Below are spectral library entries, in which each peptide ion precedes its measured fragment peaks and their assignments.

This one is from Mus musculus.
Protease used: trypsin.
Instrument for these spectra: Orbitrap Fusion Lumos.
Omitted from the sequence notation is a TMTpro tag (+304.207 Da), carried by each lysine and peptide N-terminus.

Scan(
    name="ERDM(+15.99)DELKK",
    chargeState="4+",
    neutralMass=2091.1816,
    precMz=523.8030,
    mz_values=np.array([110.071, 175.119, 195.087, 230.170, 276.216, 305.214, 321.209, 323.225, 324.145, 328.073, 339.198, 353.196, 388.288, 403.228, 434.257, 451.319, 502.973, 606.383, 617.683, 623.022, 688.359, 704.462, 806.434, 817.503, 870.431, 883.622, 903.449, 967.447, 969.625, 982.585, 996.707, 1125.748, 1177.574, 1705.914, 1707.920, 1713.931, 1771.919, 1868.056, 1932.051, 2028.190]),
    intensity_values=np.array([220, 109, 153, 514, 135, 332, 287, 185, 127, 153, 162, 115, 189, 141, 110, 509, 166, 250, 127, 208, 116, 162, 284, 137, 339, 114, 999, 417, 155, 118, 135, 721, 242, 109, 235, 110, 269, 432, 221, 472]),
    label=["", "", "", "", "", "intact tag", "", "", "", "", "", "b3²⁺", "", "", "b1", "y1", "", "", "", "", "b3-NH3", "", "", "", "", "y2", "b5-CH4SO", "b5", "", "", "y3", "y4", "", "", "", "", "", "", "", ""]
)
Probability: 99%